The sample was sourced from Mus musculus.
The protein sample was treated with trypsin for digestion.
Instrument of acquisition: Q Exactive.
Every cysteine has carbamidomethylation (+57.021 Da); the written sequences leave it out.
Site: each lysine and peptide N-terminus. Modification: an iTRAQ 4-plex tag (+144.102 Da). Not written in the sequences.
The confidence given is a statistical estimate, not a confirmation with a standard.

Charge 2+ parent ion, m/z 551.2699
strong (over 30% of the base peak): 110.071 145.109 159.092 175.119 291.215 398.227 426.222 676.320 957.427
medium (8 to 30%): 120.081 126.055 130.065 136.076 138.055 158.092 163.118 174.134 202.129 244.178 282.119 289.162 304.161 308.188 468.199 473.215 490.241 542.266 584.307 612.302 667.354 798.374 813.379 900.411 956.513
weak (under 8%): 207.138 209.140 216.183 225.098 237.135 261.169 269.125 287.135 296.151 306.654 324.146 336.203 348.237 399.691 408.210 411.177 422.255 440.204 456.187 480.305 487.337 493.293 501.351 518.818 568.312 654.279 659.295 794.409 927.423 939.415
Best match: GSHWWER
Match confidence: 99%
PTMs: only the fixed ones
Monoisotopic mass: 1100.5274 Da
Precursor error: -1.9 ppm
Explained intensity: 59%
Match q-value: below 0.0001
Source protein: Very-long-chain (3R)-3-hydroxyacyl-CoA dehydratase 3 (Hacd3, Q8K2C9)
Measured neutral mass: 1100.525 Da
Order taken from the database: none
Interpreted peaks: 175.119 = y1+; 426.222 = b3+; 110.071 = Imm-H; 676.320 = y4+; 398.227 = a3+; 145.109 = cleaved tag; 159.092 = Imm-W; 900.411 = y6+; 490.241 = y3+; 584.307 = a4+; 612.302 = b4+; 813.379 = y5+; 202.129 = b1+; 289.162 = b2+; 798.374 = b5+; 542.266 = parent-H2O++; 174.134 = a1+; 158.092 = y1-NH3+; 304.161 = y2+; 473.215 = y3-NH3+; 408.210 = b3-H2O+; 225.098 = int SH; 261.169 = a2+; 927.423 = b6+; 296.151 = int HW-CO; 659.295 = y4-NH3+; 411.177 = int SHW; 287.135 = y2-NH3+; 324.146 = int HW; 306.654 = b4++; 399.691 = b5++